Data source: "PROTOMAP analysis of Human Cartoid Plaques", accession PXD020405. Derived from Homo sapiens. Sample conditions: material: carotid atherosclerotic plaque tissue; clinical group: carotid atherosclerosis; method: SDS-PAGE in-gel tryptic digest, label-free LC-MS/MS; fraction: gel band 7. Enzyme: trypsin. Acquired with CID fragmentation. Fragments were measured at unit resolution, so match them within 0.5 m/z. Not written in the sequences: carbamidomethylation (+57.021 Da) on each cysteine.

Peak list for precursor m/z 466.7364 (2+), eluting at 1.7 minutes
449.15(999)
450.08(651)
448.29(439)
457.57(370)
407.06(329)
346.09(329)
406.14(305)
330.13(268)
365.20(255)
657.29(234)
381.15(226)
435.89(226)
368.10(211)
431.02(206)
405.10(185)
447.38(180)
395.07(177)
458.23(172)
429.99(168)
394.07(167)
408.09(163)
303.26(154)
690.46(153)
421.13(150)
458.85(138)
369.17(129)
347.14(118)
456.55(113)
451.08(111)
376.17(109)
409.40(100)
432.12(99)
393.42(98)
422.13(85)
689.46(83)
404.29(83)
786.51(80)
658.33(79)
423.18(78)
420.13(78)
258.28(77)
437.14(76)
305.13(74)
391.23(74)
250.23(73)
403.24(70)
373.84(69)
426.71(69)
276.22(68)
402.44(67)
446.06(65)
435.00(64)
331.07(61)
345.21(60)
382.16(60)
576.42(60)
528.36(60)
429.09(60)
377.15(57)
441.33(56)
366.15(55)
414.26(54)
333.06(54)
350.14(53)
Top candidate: NKPSTEEK
Match confidence: 20%
Competing matches: EIEREEK [15%]; ELEREEK [15%]
Fragment annotation, taking the likeliest candidate: 276.22 y2 | 405.10 y3 | 690.46 y6 | 346.09 y6 2+ | 528.36 b5 | 657.29 b6 | 786.51 b7 | 457.57 prec-H2O 2+ | 658.33 b6 isotope